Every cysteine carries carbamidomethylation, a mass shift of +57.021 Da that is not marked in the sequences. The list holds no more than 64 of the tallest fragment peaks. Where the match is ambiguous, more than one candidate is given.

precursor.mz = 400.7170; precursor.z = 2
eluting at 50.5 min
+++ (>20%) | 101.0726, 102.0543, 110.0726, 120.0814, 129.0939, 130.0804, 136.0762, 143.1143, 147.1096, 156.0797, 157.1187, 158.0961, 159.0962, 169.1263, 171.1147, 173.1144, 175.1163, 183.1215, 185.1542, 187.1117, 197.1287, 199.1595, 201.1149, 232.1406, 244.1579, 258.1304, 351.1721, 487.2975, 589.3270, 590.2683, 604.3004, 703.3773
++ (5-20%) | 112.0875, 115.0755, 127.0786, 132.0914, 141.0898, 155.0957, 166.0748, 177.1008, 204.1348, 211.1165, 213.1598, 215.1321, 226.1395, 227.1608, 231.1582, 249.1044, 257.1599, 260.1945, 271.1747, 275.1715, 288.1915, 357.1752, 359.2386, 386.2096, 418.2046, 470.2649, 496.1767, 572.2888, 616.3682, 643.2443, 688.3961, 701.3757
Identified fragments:
y1	175.1163
y2	232.1406
y4	418.2046
y6	604.3004
y7	703.3773
b2	197.1287
immonium R-NH3	112.0875
Assignment: PVSVADGR - medium
Observed mass: 799.419 Da

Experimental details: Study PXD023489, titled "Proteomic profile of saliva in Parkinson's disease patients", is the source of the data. In terms of species, the sample is from Homo sapiens. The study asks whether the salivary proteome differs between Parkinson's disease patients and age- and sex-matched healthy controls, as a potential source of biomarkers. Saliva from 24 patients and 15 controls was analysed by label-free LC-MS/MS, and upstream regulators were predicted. Experimental condition: material: saliva. Proteolytic enzyme: trypsin. Acquisition was done on Q Exactive.